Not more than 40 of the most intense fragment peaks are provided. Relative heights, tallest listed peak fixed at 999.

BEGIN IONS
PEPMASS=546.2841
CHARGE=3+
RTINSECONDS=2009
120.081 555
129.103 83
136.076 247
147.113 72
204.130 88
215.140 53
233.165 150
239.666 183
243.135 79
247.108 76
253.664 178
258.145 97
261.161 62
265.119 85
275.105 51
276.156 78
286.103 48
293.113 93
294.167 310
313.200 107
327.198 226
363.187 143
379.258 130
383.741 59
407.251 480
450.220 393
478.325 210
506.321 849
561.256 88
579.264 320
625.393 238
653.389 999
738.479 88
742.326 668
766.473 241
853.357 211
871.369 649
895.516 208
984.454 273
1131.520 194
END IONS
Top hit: RHIVFLEYESSEK
Confidence: 99%
Formula: C74H113N19O23; Precursor error: +2.9 ppm; Explained intensity: 96%; Bond coverage: 11 of 12; Protein match: Phosphatidylinositol-3,5-bisphosphate 3-phosphatase MTMR14 (MTMR14, Q8NCE2); Protein positions: 87-99; Organism: Homo sapiens; Observed mass: 1635.830 Da; Order taken from the database: R1-H2
Fragment annotation:
imm F	120.081
y1-18	129.103
imm Y	136.076
y1	147.113
b3(2+)	204.130
internal LE-28	215.140
internal FL-28	233.165
internal LE	243.135
b4(2+)	253.664
y2-18	258.145
internal FL	261.161
internal EY-28	265.119
internal EY-18	275.105
y2	276.156
internal EY	293.113
b2	294.167
b5(2+)	327.198
y3	363.187
a3	379.258
b6(2+)	383.741
b3	407.251
y4	450.220
a4	478.325
b4	506.321
y5-18	561.256
y5	579.264
a5	625.393
b5	653.389
a6	738.479
y6	742.326
b6	766.473
y7-18	853.357
y7	871.369
b7	895.516
y8	984.454
y9	1131.520

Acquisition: The sample comes from Homo sapiens. Note that fragmentation was by HCD.